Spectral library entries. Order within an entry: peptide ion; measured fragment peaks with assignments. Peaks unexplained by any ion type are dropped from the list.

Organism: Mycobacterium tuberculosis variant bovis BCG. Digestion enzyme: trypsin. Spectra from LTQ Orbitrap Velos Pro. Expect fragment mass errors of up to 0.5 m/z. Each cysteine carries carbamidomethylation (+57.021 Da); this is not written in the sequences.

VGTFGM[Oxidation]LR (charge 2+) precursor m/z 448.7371
361.74; 108 = y6-H2O 2+,
370.70; 57 = y6 2+,
405.25; 11 = b4,
439.80; 999 = p-H2O 2+,
492.30; 73 = y4,
639.33; 62 = y5,
740.45; 21 = y6,
797.48; 26 = y7
Match confidence: confident